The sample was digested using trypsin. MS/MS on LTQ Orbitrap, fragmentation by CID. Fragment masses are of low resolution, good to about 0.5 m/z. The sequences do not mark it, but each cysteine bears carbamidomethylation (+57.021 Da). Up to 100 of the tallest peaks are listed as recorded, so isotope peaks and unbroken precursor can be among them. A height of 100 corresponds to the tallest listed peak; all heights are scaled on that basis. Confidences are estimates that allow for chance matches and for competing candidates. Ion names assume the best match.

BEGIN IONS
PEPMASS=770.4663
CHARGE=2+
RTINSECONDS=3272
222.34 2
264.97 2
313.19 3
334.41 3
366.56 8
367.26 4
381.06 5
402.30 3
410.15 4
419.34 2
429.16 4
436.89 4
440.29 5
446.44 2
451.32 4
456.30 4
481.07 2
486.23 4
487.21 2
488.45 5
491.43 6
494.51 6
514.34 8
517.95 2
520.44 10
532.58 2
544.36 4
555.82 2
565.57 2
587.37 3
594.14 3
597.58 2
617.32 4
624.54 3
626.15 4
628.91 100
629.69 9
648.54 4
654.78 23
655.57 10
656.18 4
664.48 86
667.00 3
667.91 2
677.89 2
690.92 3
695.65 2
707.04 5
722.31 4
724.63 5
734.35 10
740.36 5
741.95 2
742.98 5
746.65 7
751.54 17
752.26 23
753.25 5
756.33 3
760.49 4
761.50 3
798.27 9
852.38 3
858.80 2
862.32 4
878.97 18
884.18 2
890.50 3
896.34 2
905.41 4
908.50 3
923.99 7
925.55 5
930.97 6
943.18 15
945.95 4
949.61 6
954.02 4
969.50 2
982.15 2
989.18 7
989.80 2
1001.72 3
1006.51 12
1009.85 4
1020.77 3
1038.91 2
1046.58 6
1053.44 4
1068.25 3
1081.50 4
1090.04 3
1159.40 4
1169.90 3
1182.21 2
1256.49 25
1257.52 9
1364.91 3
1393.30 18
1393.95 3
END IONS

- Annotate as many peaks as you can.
  494.51  b5
520.44  y4
628.91  y11 2+
664.48  y12 2+
746.65  y6
890.50  b9-NH3
1020.77  b10
1046.58  y9
1256.49  y11
1257.52  y11 13C
1393.95  b13

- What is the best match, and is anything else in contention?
  LVAPLGNELIM[Oxidation]LLK, probability 0.98

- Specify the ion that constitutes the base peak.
  The m/z 628.91 peak is y11 2+, meaning the last 11 residues (PLGNELIMLLK), charge 2+.